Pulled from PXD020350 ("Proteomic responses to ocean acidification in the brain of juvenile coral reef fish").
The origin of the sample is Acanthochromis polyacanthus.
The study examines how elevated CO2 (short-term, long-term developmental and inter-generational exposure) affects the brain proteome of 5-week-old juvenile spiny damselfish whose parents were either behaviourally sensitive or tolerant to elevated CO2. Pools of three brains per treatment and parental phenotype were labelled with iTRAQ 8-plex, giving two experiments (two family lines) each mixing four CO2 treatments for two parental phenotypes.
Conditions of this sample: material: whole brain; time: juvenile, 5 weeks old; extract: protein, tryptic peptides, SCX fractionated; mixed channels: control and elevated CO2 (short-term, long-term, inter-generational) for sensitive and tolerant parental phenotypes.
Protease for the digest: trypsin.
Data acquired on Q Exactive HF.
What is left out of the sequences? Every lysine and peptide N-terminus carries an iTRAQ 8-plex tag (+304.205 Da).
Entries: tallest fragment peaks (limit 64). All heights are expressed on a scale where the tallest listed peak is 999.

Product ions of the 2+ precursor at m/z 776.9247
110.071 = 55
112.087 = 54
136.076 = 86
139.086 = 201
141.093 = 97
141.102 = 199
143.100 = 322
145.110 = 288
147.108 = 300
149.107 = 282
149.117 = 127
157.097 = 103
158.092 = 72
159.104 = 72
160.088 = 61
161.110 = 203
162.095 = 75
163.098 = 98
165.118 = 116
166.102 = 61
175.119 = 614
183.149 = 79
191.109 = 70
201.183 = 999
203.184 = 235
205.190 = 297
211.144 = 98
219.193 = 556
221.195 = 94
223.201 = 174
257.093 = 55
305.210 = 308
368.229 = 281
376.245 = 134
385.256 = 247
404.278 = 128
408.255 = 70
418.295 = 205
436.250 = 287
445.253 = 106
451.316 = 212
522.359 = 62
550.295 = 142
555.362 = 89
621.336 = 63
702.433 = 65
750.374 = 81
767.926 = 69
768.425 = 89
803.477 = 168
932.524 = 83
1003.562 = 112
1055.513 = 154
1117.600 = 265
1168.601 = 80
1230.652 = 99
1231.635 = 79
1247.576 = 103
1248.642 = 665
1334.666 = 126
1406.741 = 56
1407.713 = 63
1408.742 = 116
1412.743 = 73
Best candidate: MNAETFGIPLR - 0.99
Modifications: only the fixed ones | Elemental formula: C62[13C]7H113N18[15N]O19S | Precursor error: -2.4 ppm | Matched intensity: 37% | Backbone bonds with an ion: 9 of 10 | Precursor neutral mass: 1551.835 Da | Order taken from the database: P9-L10
Matched peaks:
y1: 175.119
y3: 385.256
y5: 555.362
y6: 702.433
y7: 803.477
y8: 932.524
y9: 1003.562
y10: 1117.600
b1: 436.250
b2: 550.295
b3: 621.336
b4: 750.374
b7: 1055.513
b8: 1168.601
y1-NH3: 158.092
y3-NH3: 368.229
b9-NH3: 1248.642
a1: 408.255
parent-H2O(2+): 767.926
parent-NH3(2+): 768.425
imm(R-NH3): 112.087
tag ion: 305.210